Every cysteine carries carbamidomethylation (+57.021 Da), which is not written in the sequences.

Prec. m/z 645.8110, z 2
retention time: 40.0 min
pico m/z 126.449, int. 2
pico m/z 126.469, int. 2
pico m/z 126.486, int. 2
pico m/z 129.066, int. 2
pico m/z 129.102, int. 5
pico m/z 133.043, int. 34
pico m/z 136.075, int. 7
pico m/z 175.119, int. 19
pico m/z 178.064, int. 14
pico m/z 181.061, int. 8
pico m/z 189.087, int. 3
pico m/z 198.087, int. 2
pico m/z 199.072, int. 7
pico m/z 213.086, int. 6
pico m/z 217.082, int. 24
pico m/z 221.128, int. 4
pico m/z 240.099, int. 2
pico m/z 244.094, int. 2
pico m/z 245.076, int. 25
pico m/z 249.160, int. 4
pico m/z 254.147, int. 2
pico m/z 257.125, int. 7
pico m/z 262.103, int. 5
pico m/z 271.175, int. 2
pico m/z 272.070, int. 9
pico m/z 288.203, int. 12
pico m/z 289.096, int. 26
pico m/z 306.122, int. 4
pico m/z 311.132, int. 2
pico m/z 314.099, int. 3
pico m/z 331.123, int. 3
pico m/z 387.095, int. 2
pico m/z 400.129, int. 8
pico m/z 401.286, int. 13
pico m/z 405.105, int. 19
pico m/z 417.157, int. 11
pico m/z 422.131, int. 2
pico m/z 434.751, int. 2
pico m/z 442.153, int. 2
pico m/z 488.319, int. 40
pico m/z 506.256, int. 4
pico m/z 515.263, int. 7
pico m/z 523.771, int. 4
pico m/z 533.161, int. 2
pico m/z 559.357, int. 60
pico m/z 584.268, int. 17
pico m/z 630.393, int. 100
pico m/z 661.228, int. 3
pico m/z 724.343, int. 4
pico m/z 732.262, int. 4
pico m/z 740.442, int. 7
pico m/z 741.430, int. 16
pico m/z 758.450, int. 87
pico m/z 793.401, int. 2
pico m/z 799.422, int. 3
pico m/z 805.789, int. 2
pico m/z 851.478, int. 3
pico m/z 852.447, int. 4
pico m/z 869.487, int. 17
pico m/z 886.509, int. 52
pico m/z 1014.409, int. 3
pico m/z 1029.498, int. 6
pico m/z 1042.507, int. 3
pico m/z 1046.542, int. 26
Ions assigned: y1 +R 175.119 | y2 +L 288.203 | y3 +L 401.286 | y4 +S 488.319 | y5 +A 559.357 | y6 +A 630.393 | y7 +Q 758.450 | y8 +Q 886.509 | y9 +C 1046.542 | y9(2+) 523.771 | b2 +DE 245.076 | b3 +C 405.105 | b4 +Q 533.161 | b5 +Q 661.228 | b6 +A 732.262 | y2-17 271.175 | y7-18 740.442 | y7-17 741.430 | y8-17 869.487 | y8-18(2+) 434.751 | y9-17(2+) 515.263 | b3-18 387.095 | a2 217.082 | QQ internal 257.125 | CQ internal 289.096 | CQQ internal 417.157 | immonium C(cam) 133.043
Possible identities:
#1 DECQQAASLLR (prob. 0.99)
PTMs: only the fixed ones
Calculated mass: 1289.6034 Da
Intensity explained: 79%
Backbone bonds with an ion: 9 of 10
Precursor neutral mass: 1289.607 Da
Order not fixed by the main ion series: D1-E2

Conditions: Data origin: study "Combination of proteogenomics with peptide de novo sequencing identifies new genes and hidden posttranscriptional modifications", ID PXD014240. Sample origin: Sordaria macrospora. The sample: strain: R19027 (wild type); genotype: wild type; genome: PRJNA391581; material: mycelium; time: 7 days; medium: BMM liquid medium; method: trypsin digestion, pH 8. Proteolysis was carried out with trypsin.